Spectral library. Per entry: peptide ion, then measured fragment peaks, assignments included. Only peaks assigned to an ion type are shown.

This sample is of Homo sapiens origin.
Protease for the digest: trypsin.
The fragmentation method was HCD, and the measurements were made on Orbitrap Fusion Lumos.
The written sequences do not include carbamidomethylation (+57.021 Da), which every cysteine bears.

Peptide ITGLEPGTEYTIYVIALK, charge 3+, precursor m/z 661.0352
[
(706.4501,100.00%) "y6"
(136.0757,56.20%) "imm(Y)"
(819.5341,43.70%) "y7"
(920.5820,42.73%) "y8"
(898.4520,29.89%) "b9"
(543.3864,29.20%) "y5"
(187.1440,28.38%) "a2"
(725.4033,26.36%) "y13-H2O²⁺"
(444.3178,26.09%) "y4"
(215.1389,24.67%) "b2"
(331.2337,22.21%) "y3"
(514.2872,21.22%) "b5"
(1083.6453,20.91%) "y9"
(401.2028,19.45%) "internal TGLE"
(385.1716,17.53%) "internal EPGT"
(734.9100,16.68%) "y13²⁺ isotope"
(447.2598,14.72%) "internal YVIA"
(734.4100,14.11%) "y13²⁺"
(1144.5532,13.58%) "b11-H2O"
(260.1967,12.88%) "y2"
(272.1601,11.37%) "b3"
(147.1127,10.40%) "y1"
(254.1497,9.20%) "b3-H2O"
(548.2357,8.75%) "internal PGTEY"
(1061.5151,8.41%) "b10"
(357.2495,8.35%) "a4"
(486.2927,8.14%) "a5"
(880.4423,7.79%) "b9-H2O"
(649.2828,7.66%) "internal PGTEYT"
(376.2233,7.55%) "internal IYV"
(1162.5634,7.52%) "b11"
(751.4010,7.15%) "b8-H2O"
(769.4106,7.09%) "b8"
(143.1178,6.89%) "internal GL-CO"
(238.1181,6.80%) "internal PGT-H2O"
(263.1388,6.22%) "internal YV"
(1449.7996,6.06%) "y13-H2O"
(171.1127,5.67%) "internal GL"
(1212.6896,5.59%) "y10"
(385.2447,5.50%) "b4"
(256.1292,5.48%) "internal PGT"
(235.1439,5.36%) "internal YV-CO"
]
P(correct): 99%